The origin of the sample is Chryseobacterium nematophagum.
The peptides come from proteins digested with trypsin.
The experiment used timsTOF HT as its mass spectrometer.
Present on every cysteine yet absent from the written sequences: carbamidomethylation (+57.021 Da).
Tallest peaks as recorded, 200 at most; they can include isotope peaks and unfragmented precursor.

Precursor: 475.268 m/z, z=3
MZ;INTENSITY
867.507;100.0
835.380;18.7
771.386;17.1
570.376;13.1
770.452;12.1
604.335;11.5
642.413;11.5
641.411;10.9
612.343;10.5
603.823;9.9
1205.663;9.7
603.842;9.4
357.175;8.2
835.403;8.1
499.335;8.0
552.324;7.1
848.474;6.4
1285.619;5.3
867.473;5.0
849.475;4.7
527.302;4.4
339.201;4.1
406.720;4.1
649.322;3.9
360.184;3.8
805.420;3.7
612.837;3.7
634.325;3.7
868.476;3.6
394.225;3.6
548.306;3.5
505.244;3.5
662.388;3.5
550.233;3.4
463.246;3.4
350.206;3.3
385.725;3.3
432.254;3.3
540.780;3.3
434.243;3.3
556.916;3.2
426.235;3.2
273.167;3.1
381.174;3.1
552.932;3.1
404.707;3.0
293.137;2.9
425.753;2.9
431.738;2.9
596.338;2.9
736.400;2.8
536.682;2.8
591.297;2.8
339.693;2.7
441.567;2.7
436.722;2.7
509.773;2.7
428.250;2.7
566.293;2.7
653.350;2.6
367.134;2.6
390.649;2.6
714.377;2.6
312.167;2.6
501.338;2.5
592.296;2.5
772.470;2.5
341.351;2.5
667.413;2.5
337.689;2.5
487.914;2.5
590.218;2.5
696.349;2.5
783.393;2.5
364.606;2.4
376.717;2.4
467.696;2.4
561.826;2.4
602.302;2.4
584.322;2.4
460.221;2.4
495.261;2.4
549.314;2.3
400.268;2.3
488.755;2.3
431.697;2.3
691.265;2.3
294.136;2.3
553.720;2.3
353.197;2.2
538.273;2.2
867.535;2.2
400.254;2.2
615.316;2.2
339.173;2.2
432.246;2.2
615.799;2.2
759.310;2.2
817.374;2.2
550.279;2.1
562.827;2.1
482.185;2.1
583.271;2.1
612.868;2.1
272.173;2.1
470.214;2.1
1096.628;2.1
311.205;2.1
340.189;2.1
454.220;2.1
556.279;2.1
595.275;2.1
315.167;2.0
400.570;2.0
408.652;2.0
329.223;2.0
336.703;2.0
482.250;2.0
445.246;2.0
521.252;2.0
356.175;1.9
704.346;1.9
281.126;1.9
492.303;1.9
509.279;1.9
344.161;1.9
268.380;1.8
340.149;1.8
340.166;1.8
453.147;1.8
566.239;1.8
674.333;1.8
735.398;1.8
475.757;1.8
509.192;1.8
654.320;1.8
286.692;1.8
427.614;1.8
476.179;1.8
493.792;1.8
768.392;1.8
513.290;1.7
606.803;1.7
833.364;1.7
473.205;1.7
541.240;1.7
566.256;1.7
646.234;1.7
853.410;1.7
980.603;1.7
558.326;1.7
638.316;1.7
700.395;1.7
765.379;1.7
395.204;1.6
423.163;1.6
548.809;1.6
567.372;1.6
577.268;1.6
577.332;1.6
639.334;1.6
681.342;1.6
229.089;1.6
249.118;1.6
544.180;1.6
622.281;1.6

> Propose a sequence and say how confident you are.
TVQDIPEAAVKPR (0.99)

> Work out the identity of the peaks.
y2 (272.173), y3 (400.268), y4 (499.335), y5 (570.376), y6 (641.411), y7 (770.452), y7++ (385.725), y8 (867.507), y9 (980.603), y10++ (548.306), y11++ (612.343), b7 (783.393), y11-H2O (1205.663), y11-NH3++ (603.823), b7-H2O (765.379), int. IPE (340.189), int. QDI (357.175), int. PEAAVK (596.338), y10++ isotope (548.809)

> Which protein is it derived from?
Gliding motility lipoprotein GldK (gldK, A0A3M7L8S6), residues 455 to 467.